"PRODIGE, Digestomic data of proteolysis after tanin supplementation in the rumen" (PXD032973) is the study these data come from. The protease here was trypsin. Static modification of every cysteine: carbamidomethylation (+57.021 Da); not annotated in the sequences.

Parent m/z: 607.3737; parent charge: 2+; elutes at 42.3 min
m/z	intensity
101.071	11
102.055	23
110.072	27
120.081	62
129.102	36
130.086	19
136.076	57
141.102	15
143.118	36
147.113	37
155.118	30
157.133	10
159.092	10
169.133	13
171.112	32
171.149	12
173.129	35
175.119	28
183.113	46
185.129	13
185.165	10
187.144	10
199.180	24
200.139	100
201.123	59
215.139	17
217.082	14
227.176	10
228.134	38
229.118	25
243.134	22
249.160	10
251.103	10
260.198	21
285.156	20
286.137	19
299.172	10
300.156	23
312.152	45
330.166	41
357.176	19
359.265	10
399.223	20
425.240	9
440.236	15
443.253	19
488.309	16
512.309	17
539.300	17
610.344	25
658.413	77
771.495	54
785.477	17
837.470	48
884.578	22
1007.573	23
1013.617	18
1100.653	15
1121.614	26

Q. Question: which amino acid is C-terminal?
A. Residue: lysine (K).

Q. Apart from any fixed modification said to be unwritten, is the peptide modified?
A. No, nothing to report.

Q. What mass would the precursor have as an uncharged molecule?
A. (m/z − 1.00728) × 2 = 1212.733 Da.

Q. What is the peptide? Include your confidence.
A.
- LSELIGIEVIK | 0.99

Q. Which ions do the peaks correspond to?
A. immonium E (102.06), y1-H2O (129.10), y1-NH3 (130.09), y1 (147.11), a2 (173.13), b2-H2O (183.11), b2 (201.12), y2 (260.20), int(GIE) (300.16), b3-H2O (312.15), b3 (330.17), y3 (359.27), int(GIEV) (399.22), b4-H2O (425.24), b4 (443.25), y4 (488.31), y6 (658.41), y7 (771.50), b8-H2O (837.47), y8 (884.58), y9 (1013.62), y10 (1100.65)

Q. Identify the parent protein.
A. Phosphoglycerate kinase (11421966, G7IT85, Medicago truncatula), residues 157 to 167.